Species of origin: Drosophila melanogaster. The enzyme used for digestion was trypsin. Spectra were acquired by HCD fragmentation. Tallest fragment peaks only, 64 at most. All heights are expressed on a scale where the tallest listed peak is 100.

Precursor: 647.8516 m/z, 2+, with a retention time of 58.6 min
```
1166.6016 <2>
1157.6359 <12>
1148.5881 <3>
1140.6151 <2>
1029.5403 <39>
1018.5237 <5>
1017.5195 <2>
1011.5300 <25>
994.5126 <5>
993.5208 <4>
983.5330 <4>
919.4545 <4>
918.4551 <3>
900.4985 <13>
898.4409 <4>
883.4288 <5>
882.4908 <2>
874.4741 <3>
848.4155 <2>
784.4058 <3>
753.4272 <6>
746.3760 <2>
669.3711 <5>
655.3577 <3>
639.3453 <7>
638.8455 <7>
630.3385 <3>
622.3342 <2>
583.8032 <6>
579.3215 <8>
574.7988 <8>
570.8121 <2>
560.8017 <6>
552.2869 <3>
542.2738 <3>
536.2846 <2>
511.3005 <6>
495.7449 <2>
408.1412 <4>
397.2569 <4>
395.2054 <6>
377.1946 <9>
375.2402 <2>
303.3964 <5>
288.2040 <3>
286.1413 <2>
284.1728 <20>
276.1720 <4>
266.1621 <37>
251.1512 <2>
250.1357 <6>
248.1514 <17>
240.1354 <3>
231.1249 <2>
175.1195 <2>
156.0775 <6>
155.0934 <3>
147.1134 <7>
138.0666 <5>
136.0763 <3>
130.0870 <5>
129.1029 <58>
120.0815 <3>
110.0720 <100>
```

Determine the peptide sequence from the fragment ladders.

The precursor is at m/z 647.8516, its charge is 2+, and its neutral mass is 1293.689 Da.

y fragments, read from the C-terminus, starting with one water and one proton (19.018):
y1 147.1134: +128.0956 = K
y2 284.1728: +137.0594 = H
y3 397.2569: +113.0841 = L/I
y4 511.3005: +114.0436 = N
y6 753.4272: +242.1267 = a gap that may be E + L/I, or K + N (this step gives no order)
y7 900.4985: +147.0713 = F
y8 1029.5403: +129.0418 = E
y9 1157.6359: +128.0956 = K
Whole peptide (MH+) minus the last y ion: 137.06 = H

b series, reading in from the N-terminus, initial value a proton (1.007):
b2 266.1621: +265.1548 = a gap that may be H + K (this step gives no order)
b3 395.2054: +129.0433 = E
b4 542.2738: +147.0684 = F
b5 655.3577: +113.0839 = L/I
b6 784.4058: +129.0481 = E
b7 898.4409: +114.0351 = N
b8 1011.5300: +113.0891 = L/I
b9 1148.5881: +137.0581 = H
MH+ minus water minus the last b ion: 128.10 = K

The matched sequence, HKEFLENLHK, has a theoretical mass of 1293.683 Da. Note that the steps do not separate L from I.

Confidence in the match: near certain, 99%
Ions assigned: 110.0720 [immonium H]; 120.0815 [immonium F]; 129.1029 [y1-18]; 130.0870 [y1-17]; 147.1134 [y1]; 248.1514 [b2-18]; 251.1512 [LH internal]; 266.1621 [b2]; 284.1728 [y2]; 377.1946 [b3-18]; 395.2054 [b3]; 397.2569 [y3]; 511.3005 [y4]; 542.2738 [b4]; 570.8121 [y9-17(2+)]; 574.7988 [b9(2+)]; 579.3215 [y9(2+)]; 622.3342 [y5-18]; 638.8455 [precursor-18(2+)]; 639.3453 [precursor-18(2+) M+1]; 655.3577 [b5]; 753.4272 [y6]; 784.4058 [b6]; 882.4908 [y7-18]; 898.4409 [b7]; 900.4985 [y7]; 983.5330 [a8]; 993.5208 [b8-18]; 1011.5300 [b8]; 1029.5403 [y8]; 1140.6151 [y9-17]; 1148.5881 [b9]; 1157.6359 [y9]